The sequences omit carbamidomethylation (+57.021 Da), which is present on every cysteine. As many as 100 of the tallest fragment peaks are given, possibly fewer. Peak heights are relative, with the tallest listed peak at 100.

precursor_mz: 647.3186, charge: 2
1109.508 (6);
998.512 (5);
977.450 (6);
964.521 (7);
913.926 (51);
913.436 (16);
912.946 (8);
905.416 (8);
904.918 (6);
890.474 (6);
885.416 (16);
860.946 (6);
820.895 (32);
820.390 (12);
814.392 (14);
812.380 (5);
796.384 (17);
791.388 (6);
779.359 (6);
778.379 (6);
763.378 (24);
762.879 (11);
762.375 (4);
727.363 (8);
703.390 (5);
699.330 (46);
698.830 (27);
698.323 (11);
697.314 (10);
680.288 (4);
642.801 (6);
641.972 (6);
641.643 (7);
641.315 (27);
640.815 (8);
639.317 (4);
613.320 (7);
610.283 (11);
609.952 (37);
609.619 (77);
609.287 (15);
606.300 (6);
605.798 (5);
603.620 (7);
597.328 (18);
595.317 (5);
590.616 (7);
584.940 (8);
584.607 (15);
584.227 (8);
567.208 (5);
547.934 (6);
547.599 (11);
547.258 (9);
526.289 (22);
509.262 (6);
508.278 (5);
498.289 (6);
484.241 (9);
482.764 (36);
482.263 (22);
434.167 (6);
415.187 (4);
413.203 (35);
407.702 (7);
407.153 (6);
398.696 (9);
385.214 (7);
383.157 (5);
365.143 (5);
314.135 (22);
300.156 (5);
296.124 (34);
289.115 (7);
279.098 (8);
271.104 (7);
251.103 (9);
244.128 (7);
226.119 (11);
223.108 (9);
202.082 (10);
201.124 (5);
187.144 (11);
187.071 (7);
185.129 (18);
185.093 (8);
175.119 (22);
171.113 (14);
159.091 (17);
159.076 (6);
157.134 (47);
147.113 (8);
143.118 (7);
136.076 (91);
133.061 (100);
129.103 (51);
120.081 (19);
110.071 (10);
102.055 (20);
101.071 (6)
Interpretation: AIPSEVLSNSYN (0.99)
PTMs: none
Theoretical neutral mass: 1292.6248 Da
Error: -1.7 ppm
Matched intensity: 34%
Cleavages seen: 7 of 11
Order not fixed by the main ion series: A1-I2, P3-E5, S8-N9
Fragment matches: 133.061 y1; 296.124 y2; 383.157 y3; 584.227 y5; 697.314 y6; 796.384 y7; 1109.508 y10; 185.129 b2; 597.328 b6; 998.512 b10; 279.098 y2-NH3; 365.143 y3-H2O; 567.208 y5-NH3; 680.288 y6-NH3; 778.379 y7-H2O; 779.359 y7-NH3; 157.134 a2; 271.104 internal SNS-H2O; 289.115 internal SNS; 314.135 internal PSE; 413.203 internal PSEV; 526.289 internal PSEVL; 613.320 internal PSEVLS; 102.055 E immonium; 136.076 Y immonium

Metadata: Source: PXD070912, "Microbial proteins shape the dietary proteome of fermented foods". Sample details: material: tempeh; extract: SDS lysate, S-Trap tryptic peptides. Protein cleavage by trypsin. For these measurements the instrument was Orbitrap Exploris 480 and fragmentation was done by HCD.